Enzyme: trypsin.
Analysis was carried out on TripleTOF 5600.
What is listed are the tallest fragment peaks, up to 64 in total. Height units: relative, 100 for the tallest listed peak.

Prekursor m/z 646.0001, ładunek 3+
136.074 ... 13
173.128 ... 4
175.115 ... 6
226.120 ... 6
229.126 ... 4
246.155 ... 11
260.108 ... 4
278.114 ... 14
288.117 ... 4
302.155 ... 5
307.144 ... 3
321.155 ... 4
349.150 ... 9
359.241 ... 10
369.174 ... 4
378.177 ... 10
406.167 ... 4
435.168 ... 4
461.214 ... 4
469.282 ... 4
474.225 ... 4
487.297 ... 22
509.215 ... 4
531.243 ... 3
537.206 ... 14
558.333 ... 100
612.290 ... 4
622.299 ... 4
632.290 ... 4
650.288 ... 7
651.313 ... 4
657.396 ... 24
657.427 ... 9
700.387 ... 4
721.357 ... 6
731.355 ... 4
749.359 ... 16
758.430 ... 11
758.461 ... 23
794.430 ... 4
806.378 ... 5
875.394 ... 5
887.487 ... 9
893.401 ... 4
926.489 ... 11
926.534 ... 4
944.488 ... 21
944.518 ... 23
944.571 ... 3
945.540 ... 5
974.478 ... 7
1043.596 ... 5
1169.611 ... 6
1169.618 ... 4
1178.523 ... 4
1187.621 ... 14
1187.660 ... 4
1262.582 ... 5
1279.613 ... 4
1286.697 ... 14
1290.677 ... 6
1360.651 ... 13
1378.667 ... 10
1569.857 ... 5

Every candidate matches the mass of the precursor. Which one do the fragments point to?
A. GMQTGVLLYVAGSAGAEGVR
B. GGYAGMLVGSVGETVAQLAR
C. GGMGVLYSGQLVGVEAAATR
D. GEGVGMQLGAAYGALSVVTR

B. The number of matched b and y ions is 1 for A, 25 for B, 1 for C and 3 for D.

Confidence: 0.99
Peaks accounted for: Y immonium (136.074); y1 (175.115); y2-NH3 (229.126); y2 (246.155); b3-H2O (260.108); b3 (278.114); internal GET (288.117); internal GML (302.155); a4 (321.155); b4 (349.150); y3 (359.241); a5 (378.177); b5 (406.167); y4-H2O (469.282); y4 (487.297); a6 (509.215); b6 (537.206); y5 (558.333); a7 (622.299); b7-H2O (632.290); b7 (650.288); y6 (657.396); y14²⁺ (700.387); a8 (721.357); b8-H2O (731.355); b8 (749.359); y7 (758.461); y16²⁺ (794.430); b9 (806.378); b10-H2O (875.394); y8 (887.487); b10 (893.401); y9-H2O (926.489); y9 (944.518); b11-H2O (974.478); y10 (1043.596); y12-H2O (1169.618); b13 (1178.523); y12 (1187.621); b14 (1279.613); y13 (1286.697); b15-H2O (1360.651); b15 (1378.667); y16-H2O (1569.857)